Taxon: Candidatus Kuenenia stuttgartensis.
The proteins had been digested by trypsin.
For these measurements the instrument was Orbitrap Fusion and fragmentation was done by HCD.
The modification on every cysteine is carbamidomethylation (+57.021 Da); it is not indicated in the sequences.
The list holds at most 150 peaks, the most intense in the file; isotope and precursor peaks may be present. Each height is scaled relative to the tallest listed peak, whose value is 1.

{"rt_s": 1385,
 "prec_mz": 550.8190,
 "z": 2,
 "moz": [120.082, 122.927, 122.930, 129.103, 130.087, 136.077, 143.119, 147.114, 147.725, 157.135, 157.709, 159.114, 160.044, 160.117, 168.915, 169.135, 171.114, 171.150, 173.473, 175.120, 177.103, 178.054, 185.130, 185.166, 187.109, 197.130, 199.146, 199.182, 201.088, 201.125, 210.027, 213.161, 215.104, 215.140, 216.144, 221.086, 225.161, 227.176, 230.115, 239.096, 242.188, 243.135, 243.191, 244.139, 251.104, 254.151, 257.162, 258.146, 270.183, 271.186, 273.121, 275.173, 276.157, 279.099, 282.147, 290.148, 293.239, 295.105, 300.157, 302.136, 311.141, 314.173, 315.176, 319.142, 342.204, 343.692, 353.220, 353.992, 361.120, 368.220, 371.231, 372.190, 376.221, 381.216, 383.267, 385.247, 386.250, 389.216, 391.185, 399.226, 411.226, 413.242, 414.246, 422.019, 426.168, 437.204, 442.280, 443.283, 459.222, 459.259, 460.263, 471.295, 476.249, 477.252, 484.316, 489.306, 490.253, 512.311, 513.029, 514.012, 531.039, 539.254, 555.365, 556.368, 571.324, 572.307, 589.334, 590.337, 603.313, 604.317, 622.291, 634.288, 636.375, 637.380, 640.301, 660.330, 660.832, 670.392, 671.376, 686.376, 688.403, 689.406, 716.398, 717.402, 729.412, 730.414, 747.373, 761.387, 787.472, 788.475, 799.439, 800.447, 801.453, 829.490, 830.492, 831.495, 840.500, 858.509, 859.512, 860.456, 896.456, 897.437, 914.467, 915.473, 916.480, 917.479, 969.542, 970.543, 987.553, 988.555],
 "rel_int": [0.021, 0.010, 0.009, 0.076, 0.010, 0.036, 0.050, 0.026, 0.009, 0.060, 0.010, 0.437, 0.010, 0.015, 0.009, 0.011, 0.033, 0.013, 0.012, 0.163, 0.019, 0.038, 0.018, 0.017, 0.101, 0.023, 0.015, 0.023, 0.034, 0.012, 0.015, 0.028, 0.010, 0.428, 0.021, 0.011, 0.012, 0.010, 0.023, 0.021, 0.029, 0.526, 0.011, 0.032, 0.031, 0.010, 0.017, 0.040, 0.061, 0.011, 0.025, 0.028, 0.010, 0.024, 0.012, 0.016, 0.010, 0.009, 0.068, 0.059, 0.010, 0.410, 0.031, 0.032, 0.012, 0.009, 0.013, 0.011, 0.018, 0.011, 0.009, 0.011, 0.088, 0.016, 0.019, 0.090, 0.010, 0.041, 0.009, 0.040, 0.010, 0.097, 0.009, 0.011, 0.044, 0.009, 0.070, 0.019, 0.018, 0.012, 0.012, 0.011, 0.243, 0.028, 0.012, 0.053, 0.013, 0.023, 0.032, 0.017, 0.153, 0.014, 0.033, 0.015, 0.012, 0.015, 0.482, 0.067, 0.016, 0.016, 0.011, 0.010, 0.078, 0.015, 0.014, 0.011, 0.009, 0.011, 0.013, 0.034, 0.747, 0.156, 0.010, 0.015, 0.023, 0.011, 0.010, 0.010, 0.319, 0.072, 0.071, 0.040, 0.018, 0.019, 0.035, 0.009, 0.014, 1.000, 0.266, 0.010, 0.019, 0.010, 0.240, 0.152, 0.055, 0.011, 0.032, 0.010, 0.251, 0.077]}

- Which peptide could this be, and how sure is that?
    IEAVVLSVDR | 0.99

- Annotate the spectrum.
  858.509 [y_8], 688.403 [y_6], 243.135 [b_2], 589.334 [y_5], 215.140 [a_2], 314.173 [b_3], 787.472 [y_7], 859.512 [y_8 isotope], 987.553 [y_9], 476.249 [y_4], 175.120 [y_1], 689.406 [y_6 isotope], 413.242 [b_4], 385.247 [a_4], 988.555 [y_9 isotope], 788.475 [y_7 isotope], 300.157 [int(EAV)], 590.337 [y_5 isotope], 270.183 [int(AVV)], 143.119 [int(AV-CO)], 389.216 [y_3], 399.226 [int(EAVV)], 201.088 [int(EA)], 171.114 [int(AV)], 244.139 [b_2 isotope], 969.542 [y_9-H2O], 315.176 [b_3 isotope], 213.161 [int(VL)], 477.252 [y_4 isotope], 273.121 [y_2-NH3], 512.311 [b_5], 216.144 [a_2 isotope], 383.267 [int(AVVL)], 459.222 [y_4-NH3], 185.166 [int(VL-CO)], 290.148 [y_2], 572.307 [y_5-NH3], 199.146 [int(VV)], 840.500 [y_8-H2O], 171.150 [int(VV-CO)], 671.376 [y_6-NH3], 201.125 [int(LS)], 282.147 [int(EAV-H2O)], 484.316 [a_5], 571.324 [y_5-H2O], 271.186 [int(AVV) isotope], 670.392 [y_6-H2O], 372.190 [y_3-NH3], 386.250 [a_4 isotope], 970.543 [y_9-H2O isotope], 215.104 [int(VD)], 414.246 [b_4 isotope]
Probably co-isolated: SVDYFLTQK, 2+, precursor 550.78. Ions: 147.114 [y_1], 187.109 [b_2], 275.173 [y_2], 302.136 [b_3], 376.221 [y_3], 489.306 [y_4], 636.375 [y_5], 799.439 [y_6], 914.467 [y_7]